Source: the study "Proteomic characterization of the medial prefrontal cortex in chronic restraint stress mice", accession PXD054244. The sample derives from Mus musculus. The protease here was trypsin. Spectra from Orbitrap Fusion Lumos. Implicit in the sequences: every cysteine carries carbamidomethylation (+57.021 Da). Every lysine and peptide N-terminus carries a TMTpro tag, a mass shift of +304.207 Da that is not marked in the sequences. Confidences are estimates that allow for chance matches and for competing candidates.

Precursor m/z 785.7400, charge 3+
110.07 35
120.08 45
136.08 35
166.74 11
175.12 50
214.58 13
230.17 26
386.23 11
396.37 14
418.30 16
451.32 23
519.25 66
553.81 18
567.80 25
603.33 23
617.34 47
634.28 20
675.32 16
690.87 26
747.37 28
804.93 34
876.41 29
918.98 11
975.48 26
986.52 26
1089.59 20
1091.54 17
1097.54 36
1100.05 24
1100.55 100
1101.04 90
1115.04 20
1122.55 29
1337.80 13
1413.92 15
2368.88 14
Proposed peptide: INREEGMVFVEIDENTR (99%)
Modified residues: only the fixed ones
Elemental formula: C94[13C]7H164N26[15N]2O34S
Bonds covered: 9 of 16
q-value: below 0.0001
Protein match: Contactin-associated protein-like 4 (Cntnap4, Q99P47)
Position in protein: 1110-1126
Species: Mus musculus
Measured neutral mass: 2354.198 Da
Order not fixed by the main ion series: N2-M7, E14-T16
Fragment assignments:
110.07 35 unassigned
120.08 45 imm. F
136.08 35 unassigned
166.74 11 unassigned
175.12 50 y1
214.58 13 unassigned
230.17 26 unassigned
386.23 11 unassigned
396.37 14 unassigned
418.30 16 b1
451.32 23 unassigned
519.25 66 y4
553.81 18 unassigned
567.80 25 b7^2
603.33 23 unassigned
617.34 47 b8^2
634.28 20 y5
675.32 16 unassigned
690.87 26 b9^2
747.37 28 y6
804.93 34 b11^2
876.41 29 y7
918.98 11 b13^2
975.48 26 y8
986.52 26 b6-NH3
1089.59 20 unassigned
1091.54 17 unassigned
1097.54 36 unassigned
1100.05 24 unassigned
1100.55 100 unassigned
1101.04 90 unassigned
1115.04 20 unassigned
1122.55 29 y9
1337.80 13 unassigned
1413.92 15 unassigned
2368.88 14 unassigned